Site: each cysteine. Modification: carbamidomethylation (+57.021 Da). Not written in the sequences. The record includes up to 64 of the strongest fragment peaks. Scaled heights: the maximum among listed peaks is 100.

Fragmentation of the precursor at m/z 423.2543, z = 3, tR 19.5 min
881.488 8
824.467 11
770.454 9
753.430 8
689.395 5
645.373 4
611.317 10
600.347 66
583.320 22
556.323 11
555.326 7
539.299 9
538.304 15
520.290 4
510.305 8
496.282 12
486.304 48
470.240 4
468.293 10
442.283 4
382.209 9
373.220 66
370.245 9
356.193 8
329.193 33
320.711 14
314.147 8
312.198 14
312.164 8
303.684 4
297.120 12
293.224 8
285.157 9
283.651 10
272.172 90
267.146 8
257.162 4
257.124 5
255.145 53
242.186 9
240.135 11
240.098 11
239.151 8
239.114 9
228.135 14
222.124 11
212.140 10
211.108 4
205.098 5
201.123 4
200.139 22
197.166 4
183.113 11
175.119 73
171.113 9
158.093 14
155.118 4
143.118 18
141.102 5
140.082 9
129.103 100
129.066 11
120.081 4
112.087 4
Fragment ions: {"112.087": "immonium R-NH3", "143.118": "int(GL-CO)", "158.093": "y1-NH3", "171.113": "int(GL)", "175.119": "y1", "200.139": "int(LN-CO)", "228.135": "int(LN)", "242.186": "b2", "255.145": "y2-NH3", "257.124": "int(QQ)", "257.162": "int(KQ)", "272.172": "y2", "285.157": "int(GLN)", "314.147": "int(QQG)", "356.193": "y3-NH3", "370.245": "b3", "373.220": "y3", "468.293": "y4-H2O", "486.304": "y4", "538.304": "b5-NH3", "555.326": "b5", "583.320": "y5-NH3", "600.347": "y5", "753.430": "y7-NH3", "770.454": "y7", "881.488": "y8-NH3"}
Interpretation: IKQQGLNITPR
Confidence: 0.95
Modified residues: none
Molecular formula: C55H98N18O16
Share of listed intensity explained: 59%
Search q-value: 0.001

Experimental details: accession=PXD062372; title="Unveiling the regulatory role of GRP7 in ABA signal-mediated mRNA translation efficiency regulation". Organism(s): Arabidopsis thaliana. The sample: material: seedlings, 3 days old; strain: Col-0; genotype: wild type (no FLAG tag); extract: anti-FLAG immunoprecipitate; method: in-gel digest, nanoLC-MS/MS Q Exactive. Digestion of the proteins employed trypsin. Fragmentation technique: HCD.